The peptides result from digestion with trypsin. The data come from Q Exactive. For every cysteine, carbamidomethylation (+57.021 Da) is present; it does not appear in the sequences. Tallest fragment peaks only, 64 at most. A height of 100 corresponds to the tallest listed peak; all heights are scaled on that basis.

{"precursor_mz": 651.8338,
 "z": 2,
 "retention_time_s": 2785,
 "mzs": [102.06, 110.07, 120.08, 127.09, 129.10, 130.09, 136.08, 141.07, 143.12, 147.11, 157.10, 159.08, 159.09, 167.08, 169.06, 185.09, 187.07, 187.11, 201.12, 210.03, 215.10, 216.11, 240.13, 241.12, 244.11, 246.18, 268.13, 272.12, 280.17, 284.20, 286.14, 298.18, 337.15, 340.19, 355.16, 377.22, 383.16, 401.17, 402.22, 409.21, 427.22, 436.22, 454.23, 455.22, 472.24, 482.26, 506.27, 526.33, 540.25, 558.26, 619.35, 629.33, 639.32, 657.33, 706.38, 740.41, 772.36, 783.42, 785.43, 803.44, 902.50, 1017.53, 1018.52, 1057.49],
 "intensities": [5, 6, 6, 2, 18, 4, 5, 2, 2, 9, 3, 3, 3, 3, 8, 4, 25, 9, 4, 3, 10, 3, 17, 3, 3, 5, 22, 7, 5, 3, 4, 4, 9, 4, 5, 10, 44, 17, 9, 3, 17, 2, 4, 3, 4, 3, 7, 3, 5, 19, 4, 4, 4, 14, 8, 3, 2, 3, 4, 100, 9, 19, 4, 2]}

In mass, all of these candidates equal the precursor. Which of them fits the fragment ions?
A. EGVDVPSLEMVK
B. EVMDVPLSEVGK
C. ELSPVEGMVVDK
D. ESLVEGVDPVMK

Answer: A, EGVDVPSLEMVK. Count the b and y ions that match: 14 for A, 1 for B, 2 for C and 2 for D.

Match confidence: 99%
Ions assigned:
  147.11 y(1)
  246.18 y(2)
  377.22 y(3)
  506.27 y(4)
  619.35 y(5)
  706.38 y(6)
  803.44 y(7)
  402.22 y(7)²⁺
  902.50 y(8)
  1017.53 y(9)
  187.07 b(2)
  286.14 b(3)
  401.17 b(4)
  1057.49 b(10)
  129.10 y(1)-H2O
  130.09 y(1)-NH3
  785.43 y(7)-H2O
  169.06 b(2)-H2O
  268.13 b(3)-H2O
  383.16 b(4)-H2O
  102.06 a(1)
  159.08 a(2)
  157.10 internal GV
  167.08 internal PS-H2O
  185.09 internal PS
  187.11 internal VD-CO
  201.12 internal SL
  215.10 internal VD
  272.12 internal GVD
  280.17 internal PSL-H2O
  298.18 internal PSL
  427.22 internal PSLE
  558.26 internal PSLEM
  657.33 internal PSLEMV